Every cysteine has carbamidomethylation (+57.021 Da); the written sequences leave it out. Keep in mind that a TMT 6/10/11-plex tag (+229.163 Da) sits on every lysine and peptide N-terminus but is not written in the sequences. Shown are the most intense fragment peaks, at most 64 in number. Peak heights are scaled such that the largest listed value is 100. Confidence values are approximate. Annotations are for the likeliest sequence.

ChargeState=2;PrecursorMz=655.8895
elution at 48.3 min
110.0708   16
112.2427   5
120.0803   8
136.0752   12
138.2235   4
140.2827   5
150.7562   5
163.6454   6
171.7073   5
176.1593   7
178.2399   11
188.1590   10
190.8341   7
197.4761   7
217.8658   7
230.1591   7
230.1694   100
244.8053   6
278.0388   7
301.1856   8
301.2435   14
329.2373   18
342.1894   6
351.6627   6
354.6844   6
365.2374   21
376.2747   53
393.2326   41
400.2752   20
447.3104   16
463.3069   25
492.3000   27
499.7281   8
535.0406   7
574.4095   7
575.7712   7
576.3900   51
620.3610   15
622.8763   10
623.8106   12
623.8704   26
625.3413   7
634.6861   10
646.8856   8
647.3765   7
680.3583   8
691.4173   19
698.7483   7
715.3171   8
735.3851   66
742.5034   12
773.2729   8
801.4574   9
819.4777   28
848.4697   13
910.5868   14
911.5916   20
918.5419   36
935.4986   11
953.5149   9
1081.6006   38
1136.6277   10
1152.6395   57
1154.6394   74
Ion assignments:
- 376.2747: y1 +K
- 463.3069: y2 +S
- 576.3900: y3 +L
- 691.4173: y4 +D
- 819.4777: y5 +Q
- 918.5419: y6 +V
- 393.2326: b1 +Y
- 492.3000: b2 +V
- 620.3610: b3 +Q
- 735.3851: b4 +D
- 848.4697: b5 +L
- 935.4986: b6 +S
- 801.4574: y5-H2O
- 365.2374: a1
- 646.8856: precursor-H2O^2+
- 647.3765: precursor-NH3^2+
- 136.0752: Imm-Y
- 230.1694: cleaved tag
Candidate: YVQDLSK (prob. 99%)
Formula: C54[13C]8H101N11[15N]2O17
Explained intensity: 48%
Bonds covered: 6 of 6
Precursor neutral mass: 1309.764 Da

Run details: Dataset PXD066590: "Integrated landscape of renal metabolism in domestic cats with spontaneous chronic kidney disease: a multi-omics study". The sample analysed here came from Felis catus. The sample: material: kidney medulla. Digestion of the proteins employed trypsin. Instrument = Orbitrap Fusion Lumos.